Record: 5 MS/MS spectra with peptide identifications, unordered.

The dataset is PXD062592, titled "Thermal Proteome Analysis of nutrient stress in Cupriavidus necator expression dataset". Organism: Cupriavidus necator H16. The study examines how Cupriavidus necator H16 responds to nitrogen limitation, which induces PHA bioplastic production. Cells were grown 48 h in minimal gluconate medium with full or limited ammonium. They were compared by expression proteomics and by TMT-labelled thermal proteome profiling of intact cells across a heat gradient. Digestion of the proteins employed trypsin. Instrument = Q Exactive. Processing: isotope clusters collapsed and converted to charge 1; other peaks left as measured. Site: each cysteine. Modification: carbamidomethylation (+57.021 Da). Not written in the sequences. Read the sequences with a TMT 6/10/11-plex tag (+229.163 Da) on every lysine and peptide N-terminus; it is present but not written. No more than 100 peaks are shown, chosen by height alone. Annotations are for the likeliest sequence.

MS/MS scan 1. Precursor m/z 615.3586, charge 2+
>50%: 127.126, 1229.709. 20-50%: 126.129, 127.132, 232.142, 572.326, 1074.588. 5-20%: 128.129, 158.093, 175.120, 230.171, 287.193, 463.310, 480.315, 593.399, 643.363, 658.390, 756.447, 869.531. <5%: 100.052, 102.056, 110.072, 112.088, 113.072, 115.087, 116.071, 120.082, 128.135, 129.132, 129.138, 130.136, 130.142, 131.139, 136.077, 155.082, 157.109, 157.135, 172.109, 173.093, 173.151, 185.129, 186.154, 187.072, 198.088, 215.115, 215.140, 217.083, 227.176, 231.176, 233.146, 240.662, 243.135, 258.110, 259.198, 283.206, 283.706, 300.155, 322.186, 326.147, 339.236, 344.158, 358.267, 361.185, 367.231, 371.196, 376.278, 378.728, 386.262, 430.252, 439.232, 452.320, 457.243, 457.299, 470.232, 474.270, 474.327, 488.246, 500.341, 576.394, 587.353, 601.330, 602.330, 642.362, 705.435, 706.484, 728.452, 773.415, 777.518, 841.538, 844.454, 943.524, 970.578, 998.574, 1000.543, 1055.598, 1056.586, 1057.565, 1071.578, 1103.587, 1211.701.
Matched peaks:
mz,ion
175.120,y1
232.142,y2
361.185,y3
474.270,y4
587.353,y5
658.390,y6
773.415,y7
844.454,y8
943.524,y9
287.193,b1
386.262,b2
457.299,b3
572.326,b4
643.363,b5
756.447,b6
869.531,b7
998.574,b8
1055.598,b9
157.109,y1-H2O
158.093,y1-NH3
215.115,y2-NH3
344.158,y3-NH3
457.243,y4-NH3
259.198,a1
358.267,a2
728.452,a6
841.538,a7
970.578,a8
1229.709,prec
157.135,internal-AI-CO
185.129,internal-AI
187.072,internal-AD
215.140,internal-LE-CO
227.176,internal-IL
243.135,internal-LE
258.110,internal-ADA
300.155,internal-DAI
371.196,internal-ADAI
102.056,E immonium
112.088,R-NH3 immonium
230.171,tag ion
126.129,tag reporter
127.126,tag reporter
127.132,tag reporter
128.129,tag reporter
128.135,tag reporter
129.132,tag reporter
129.138,tag reporter
130.136,tag reporter
130.142,tag reporter
131.139,tag reporter
231.176,tag ion iso1
233.146,y2 iso1
Possible peptides:
- GVADAILEGR, 0.99
Mods: only the fixed ones
Monoisotopic mass: 1228.6978 Da
Precursor mass error: +3.9 ppm
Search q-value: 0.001
Protein: Small ribosomal subunit protein uS2 (rpsB, Q0KA16)

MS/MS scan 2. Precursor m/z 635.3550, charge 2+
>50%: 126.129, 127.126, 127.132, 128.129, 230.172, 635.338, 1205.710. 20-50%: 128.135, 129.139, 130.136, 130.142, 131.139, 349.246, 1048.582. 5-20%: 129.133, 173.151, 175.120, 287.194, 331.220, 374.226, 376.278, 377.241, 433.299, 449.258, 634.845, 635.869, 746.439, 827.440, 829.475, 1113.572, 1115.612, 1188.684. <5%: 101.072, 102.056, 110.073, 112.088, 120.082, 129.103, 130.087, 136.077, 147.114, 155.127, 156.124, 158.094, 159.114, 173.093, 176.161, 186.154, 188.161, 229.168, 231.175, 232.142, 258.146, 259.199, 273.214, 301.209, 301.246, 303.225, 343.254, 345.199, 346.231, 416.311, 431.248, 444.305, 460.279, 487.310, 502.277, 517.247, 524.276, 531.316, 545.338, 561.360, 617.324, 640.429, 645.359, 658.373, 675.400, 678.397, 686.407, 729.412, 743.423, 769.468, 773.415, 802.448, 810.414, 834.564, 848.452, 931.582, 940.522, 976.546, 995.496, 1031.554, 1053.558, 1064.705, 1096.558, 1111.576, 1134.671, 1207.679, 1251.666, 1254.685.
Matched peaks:
mz,ion
376.278,y1
433.299,y2
561.360,y3
675.400,y4
746.439,y5
377.241,b1
524.276,b2
658.373,y4-NH3
729.412,y5-NH3
829.475,y6-CH4SO
460.279,b2-CH4SO
531.316,b3-CH4SO
645.359,b4-CH4SO
773.415,b5-CH4SO
349.246,a1
101.072,Q immonium
120.082,F immonium
230.172,tag ion
126.129,tag reporter
127.126,tag reporter
127.132,tag reporter
128.129,tag reporter
128.135,tag reporter
129.133,tag reporter
129.139,tag reporter
130.136,tag reporter
130.142,tag reporter
131.139,tag reporter
231.175,tag ion iso1
Possible peptides:
- FM[Oxidation]ANQGK, 0.90
Mods: oxidation on M2
Monoisotopic mass: 1268.6953 Da
Precursor mass error: +0.1 ppm
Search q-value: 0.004
Protein: DUF2059 domain-containing protein (H16_A0790, Q0KDI4)

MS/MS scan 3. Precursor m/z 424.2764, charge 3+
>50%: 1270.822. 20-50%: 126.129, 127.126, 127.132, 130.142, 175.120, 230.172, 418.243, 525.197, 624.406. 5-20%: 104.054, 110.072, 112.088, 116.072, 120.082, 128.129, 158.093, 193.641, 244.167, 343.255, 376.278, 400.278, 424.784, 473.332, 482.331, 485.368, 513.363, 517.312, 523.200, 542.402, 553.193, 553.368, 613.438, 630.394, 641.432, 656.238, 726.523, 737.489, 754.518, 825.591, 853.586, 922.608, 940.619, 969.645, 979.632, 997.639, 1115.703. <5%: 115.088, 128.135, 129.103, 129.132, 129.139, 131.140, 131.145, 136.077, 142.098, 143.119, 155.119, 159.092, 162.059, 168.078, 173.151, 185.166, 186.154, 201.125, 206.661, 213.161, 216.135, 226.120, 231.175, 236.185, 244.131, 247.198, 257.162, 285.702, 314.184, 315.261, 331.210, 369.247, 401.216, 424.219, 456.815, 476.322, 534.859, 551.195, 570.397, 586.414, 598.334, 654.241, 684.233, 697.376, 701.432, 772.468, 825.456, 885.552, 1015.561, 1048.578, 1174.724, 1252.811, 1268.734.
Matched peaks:
mz,ion
175.120,y1
331.210,y3
418.243,y4
517.312,y5
630.394,y6
701.432,y7
772.468,y8
885.552,y9
193.641,b1^2+
570.397,b3
285.702,b3^2+
641.432,b4
754.518,b5
853.586,b6
940.619,b7
997.639,b8
158.093,y1-NH3
257.162,y2-NH3
314.184,y3-NH3
401.216,y4-NH3
482.331,b2-NH3
553.368,b3-NH3
624.406,b4-NH3
737.489,b5-NH3
369.247,b5-NH3^2+
922.608,b7-H2O
979.632,b8-H2O
542.402,a3
613.438,a4
726.523,a5
825.591,a6
969.645,a8
1270.822,prec
226.120,internal-VSG-H2O
244.131,internal-VSG
112.088,R-NH3 immonium
230.172,tag ion
126.129,tag reporter
127.126,tag reporter
127.132,tag reporter
128.129,tag reporter
128.135,tag reporter
129.132,tag reporter
129.139,tag reporter
130.142,tag reporter
131.140,tag reporter
131.145,tag reporter
231.175,tag ion iso1
Possible peptides:
- RLAALVSGVR, 0.99
Mods: only the fixed ones
Monoisotopic mass: 1269.8084 Da
Precursor mass error: -0.8 ppm
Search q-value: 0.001
Protein: Glycine--tRNA ligase beta subunit (glyS, Q0KEA0)

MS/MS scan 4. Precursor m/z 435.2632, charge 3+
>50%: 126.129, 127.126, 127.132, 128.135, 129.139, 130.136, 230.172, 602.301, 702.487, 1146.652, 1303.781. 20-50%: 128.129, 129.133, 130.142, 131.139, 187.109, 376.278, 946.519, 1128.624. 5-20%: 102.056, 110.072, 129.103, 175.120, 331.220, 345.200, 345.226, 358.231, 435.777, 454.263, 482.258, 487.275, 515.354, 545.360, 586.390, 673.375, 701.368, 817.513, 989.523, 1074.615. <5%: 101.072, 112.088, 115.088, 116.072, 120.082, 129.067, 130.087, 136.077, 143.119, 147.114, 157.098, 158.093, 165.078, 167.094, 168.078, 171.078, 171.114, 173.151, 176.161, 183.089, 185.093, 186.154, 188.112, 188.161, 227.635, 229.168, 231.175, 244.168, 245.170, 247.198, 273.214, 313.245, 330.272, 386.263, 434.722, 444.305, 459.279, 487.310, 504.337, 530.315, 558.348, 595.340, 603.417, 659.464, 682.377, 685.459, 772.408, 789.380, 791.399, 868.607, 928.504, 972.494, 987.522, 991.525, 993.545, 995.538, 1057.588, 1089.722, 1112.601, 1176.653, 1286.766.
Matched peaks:
mz,ion
376.278,y1
603.417,y3
702.487,y4
817.513,y5
358.231,b1
487.275,b2
602.301,b3
701.368,b4
772.408,b5
928.504,b6
515.354,y2-NH3
586.390,y3-NH3
685.459,y4-NH3
459.279,a2
673.375,a4
1303.781,prec
101.072,Q immonium
102.056,E immonium
112.088,R-NH3 immonium
230.172,tag ion
126.129,tag reporter
127.126,tag reporter
127.132,tag reporter
128.129,tag reporter
128.135,tag reporter
129.133,tag reporter
129.139,tag reporter
130.136,tag reporter
130.142,tag reporter
131.139,tag reporter
231.175,tag ion iso1
Possible peptides:
- QEDVARK, 0.99
Mods: only the fixed ones
Monoisotopic mass: 1302.7661 Da
Precursor mass error: +1.2 ppm
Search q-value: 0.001
Protein: Helix-turn-helix XRE-family like protein (H16_B1672, Q0K0L7)

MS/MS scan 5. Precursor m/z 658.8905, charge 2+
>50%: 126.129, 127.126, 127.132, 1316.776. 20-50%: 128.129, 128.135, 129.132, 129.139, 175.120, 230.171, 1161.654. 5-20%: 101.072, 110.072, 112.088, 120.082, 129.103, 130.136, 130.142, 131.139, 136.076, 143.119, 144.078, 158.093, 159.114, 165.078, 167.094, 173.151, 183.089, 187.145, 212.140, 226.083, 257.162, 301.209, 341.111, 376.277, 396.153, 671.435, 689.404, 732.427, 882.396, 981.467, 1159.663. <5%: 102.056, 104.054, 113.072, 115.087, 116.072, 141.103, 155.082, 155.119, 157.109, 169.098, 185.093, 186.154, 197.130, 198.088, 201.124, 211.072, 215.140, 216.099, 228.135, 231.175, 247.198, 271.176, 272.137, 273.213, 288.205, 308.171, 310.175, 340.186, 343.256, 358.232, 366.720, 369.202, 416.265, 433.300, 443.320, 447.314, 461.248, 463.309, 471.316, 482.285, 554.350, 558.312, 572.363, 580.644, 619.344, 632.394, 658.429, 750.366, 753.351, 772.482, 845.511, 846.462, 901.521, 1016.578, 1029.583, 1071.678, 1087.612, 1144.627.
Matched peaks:
mz,ion
175.120,y1
288.205,y2
416.265,y3
1016.578,y9
301.209,b1
358.232,b2
471.316,b3
572.363,b4
671.435,b5
772.482,b6
901.521,b7
1029.583,b8
157.109,y1-H2O
158.093,y1-NH3
271.176,y2-NH3
554.350,b4-H2O
273.213,a1
443.320,a3
1316.776,prec
101.072,Q immonium
102.056,E immonium
112.088,R-NH3 immonium
230.171,tag ion
126.129,tag reporter
127.126,tag reporter
127.132,tag reporter
128.129,tag reporter
128.135,tag reporter
129.132,tag reporter
129.139,tag reporter
130.136,tag reporter
130.142,tag reporter
131.139,tag reporter
231.175,tag ion iso1
Possible peptides:
- AGITVTEQLR, 0.99
Mods: only the fixed ones
Monoisotopic mass: 1315.7663 Da
Precursor mass error: +0.1 ppm
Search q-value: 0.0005
Protein: GTP cyclohydrolase-2 (ribA, Q0K0W1)